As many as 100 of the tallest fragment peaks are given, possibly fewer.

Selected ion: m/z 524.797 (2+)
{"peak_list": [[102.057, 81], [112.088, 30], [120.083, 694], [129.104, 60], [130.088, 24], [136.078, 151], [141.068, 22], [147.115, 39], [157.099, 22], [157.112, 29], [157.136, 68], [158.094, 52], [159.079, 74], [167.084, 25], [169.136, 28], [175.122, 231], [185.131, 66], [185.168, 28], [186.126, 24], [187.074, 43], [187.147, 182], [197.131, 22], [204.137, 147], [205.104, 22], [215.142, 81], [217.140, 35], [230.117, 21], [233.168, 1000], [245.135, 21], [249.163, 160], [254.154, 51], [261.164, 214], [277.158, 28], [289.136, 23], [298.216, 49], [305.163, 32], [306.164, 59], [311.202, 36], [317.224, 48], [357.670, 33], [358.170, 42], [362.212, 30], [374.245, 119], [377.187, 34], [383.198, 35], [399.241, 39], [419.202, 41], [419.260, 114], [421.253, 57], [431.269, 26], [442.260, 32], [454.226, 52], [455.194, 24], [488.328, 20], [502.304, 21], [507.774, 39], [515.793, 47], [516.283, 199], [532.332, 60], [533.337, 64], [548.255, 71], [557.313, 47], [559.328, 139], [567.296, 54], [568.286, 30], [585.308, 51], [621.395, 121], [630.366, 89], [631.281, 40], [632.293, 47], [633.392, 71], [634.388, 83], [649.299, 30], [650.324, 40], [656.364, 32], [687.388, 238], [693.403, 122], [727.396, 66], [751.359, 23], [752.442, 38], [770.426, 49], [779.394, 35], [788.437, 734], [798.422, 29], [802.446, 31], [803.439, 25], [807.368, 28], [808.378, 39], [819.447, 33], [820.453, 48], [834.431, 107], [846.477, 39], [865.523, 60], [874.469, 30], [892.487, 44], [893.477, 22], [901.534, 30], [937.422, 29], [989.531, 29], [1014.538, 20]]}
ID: FITGAGQGIGK
Match confidence: near certain, 99%
Modified residues: none; Formula: C47H77N13O14; Calculated mass: 1047.5713 Da; Share of listed intensity explained: 54%; Bond coverage: 9 of 10; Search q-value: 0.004; Neutral mass: 1047.579 Da; Cleavage: one end was not made by the enzyme; Order not fixed by the main ion series: F1-I2
Peak identities:
147.115 → y1
204.137 → y2
317.224 → y3
374.245 → y4
502.304 → y5
559.328 → y6
630.366 → y7
687.388 → y8
788.437 → y9
261.164 → b2
362.212 → b3
129.104 → y1-H2O
130.088 → y1-NH3
186.126 → y2-H2O
770.426 → y9-H2O
442.260 → y10-H2O++
233.168 → a2
515.793 → precursor-H2O++
516.283 → precursor-NH3++
141.068 → TG-H2O internal
159.079 → TG internal
187.147 → IT-CO internal
197.131 → IT-H2O internal
215.142 → IT internal
230.117 → TGA internal
120.083 → imm. F

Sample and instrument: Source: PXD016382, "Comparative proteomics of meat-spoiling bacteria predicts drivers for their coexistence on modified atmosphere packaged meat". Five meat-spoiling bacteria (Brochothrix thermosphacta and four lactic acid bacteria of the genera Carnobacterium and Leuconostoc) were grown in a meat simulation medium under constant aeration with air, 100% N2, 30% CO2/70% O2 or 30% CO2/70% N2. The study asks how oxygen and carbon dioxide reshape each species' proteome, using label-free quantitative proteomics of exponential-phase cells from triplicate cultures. Recorded for this sample: material: bacterial cells; medium: meat simulation medium; time: exponential growth phase. The protease here was trypsin. The instrument was Q Exactive HF-X, and the fragmentation method was HCD.